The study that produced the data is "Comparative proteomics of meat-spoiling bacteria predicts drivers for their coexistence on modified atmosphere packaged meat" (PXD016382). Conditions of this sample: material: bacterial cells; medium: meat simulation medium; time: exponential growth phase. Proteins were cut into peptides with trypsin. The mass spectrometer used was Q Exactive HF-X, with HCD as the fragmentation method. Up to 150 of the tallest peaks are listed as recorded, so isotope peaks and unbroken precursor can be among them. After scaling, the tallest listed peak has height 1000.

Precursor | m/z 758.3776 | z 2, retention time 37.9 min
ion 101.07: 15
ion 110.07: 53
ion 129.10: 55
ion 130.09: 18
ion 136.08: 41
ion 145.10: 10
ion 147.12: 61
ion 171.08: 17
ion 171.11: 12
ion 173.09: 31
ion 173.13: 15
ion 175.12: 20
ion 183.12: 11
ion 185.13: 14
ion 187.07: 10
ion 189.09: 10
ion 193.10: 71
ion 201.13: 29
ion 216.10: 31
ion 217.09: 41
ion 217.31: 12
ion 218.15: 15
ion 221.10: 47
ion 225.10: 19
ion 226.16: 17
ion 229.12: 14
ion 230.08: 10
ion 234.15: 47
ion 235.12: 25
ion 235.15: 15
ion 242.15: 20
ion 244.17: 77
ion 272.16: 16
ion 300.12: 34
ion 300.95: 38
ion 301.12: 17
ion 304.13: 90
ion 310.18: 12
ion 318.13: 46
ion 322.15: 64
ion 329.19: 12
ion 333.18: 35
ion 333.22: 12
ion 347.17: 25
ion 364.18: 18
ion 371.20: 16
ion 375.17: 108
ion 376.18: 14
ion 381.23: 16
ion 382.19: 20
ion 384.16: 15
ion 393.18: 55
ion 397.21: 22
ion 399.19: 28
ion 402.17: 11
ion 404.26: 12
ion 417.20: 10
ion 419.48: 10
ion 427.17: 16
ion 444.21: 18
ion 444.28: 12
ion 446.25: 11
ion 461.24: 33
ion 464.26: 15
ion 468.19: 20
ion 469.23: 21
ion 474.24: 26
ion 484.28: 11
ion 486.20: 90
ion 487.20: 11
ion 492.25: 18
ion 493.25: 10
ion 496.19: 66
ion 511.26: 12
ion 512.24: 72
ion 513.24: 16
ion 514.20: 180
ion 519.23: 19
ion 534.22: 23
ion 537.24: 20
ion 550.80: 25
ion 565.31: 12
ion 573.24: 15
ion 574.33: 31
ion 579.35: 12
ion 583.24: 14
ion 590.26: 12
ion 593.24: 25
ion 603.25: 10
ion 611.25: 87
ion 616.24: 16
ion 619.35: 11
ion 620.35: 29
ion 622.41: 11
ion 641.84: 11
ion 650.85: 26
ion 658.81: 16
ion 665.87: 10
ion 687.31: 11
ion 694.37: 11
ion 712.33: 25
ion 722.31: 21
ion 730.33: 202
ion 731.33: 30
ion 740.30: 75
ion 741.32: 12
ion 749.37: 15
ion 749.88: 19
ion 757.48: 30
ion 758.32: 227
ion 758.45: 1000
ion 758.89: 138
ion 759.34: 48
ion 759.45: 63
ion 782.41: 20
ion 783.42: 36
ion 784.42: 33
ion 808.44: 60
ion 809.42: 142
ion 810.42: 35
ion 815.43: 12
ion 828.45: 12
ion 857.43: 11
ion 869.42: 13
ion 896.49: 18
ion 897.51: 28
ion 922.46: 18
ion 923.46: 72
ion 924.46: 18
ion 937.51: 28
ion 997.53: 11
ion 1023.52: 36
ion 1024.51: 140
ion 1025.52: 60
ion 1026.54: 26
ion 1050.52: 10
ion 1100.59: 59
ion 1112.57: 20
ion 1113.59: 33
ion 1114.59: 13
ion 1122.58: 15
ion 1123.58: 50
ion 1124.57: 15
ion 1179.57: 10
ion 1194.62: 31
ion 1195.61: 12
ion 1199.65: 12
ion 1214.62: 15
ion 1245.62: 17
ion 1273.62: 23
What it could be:
1. GYTAVTNPTVN(+0.98)SYK [98%]
Modified residues: deamidation on N11
Precursor error: +10.1 ppm
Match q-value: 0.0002
From protein: Glutamine synthetase (glnA, A0A1D2LWE1)
Residues: 283-296
Order not shown by the fragments: G1-Y2, P8-V10
Annotated peaks: {"129.10": "y1-H2O", "130.09": "y1-NH3", "136.08": "imm Y", "147.12": "y1", "193.10": "a2", "221.10": "b2", "272.16": "int. TAV", "304.13": "b3-H2O", "310.18": "y2", "322.15": "b3", "375.17": "b4-H2O", "376.18": "b4-H2O isotope", "393.18": "b4", "397.21": "y3", "474.24": "b5-H2O", "492.25": "b5", "493.25": "b5 isotope", "512.24": "y4", "513.24": "y4 isotope", "749.37": "precursor-H2O^2+", "749.88": "precursor-H2O^2+ isotope", "809.42": "y7", "810.42": "y7 isotope", "923.46": "y8", "924.46": "y8 isotope", "1024.51": "y9", "1123.58": "y10", "1194.62": "y11", "1195.61": "y11 isotope"}